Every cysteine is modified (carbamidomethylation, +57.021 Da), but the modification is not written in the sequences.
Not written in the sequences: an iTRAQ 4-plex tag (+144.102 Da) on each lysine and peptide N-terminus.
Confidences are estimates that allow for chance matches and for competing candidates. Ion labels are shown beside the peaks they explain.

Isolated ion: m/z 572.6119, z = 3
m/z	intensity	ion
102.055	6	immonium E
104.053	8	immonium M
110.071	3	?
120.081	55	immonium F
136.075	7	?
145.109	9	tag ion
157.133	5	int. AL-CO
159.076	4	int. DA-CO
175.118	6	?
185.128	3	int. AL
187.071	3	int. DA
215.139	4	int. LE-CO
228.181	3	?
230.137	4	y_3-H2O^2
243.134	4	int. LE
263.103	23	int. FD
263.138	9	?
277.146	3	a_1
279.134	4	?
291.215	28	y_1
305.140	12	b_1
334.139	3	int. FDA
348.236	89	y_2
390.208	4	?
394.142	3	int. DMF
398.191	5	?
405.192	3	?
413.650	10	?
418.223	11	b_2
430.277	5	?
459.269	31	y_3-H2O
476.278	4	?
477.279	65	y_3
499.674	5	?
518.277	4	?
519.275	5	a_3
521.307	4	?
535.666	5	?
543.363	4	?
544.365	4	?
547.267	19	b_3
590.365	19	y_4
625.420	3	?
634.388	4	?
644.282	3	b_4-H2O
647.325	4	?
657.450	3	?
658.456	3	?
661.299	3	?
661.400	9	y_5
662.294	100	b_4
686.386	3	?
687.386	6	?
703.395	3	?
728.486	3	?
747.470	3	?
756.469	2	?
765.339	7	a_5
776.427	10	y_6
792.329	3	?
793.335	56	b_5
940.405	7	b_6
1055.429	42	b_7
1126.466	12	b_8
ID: CLEDMFDALEGK - 99%
Mods: only the fixed ones
Molecular formula: C68[13C]6H118N16[15N]2O24S2
Calculated monoisotopic mass: 1714.8150 Da
Mass error: -0.6 ppm
Explained intensity: 83%
Backbone bonds with an ion: 11 of 11
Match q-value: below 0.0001
Protein match: Carnitine O-palmitoyltransferase 2, mitochondrial (Cpt2, P52825)
Organism: Mus musculus
Precursor neutral mass: 1714.814 Da

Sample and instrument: The sample comes from Mus musculus. Sample details: material: sperm; itraq mix: Cmtm4 knockout and wild type. The protease here was trypsin. Instrument used: Q Exactive.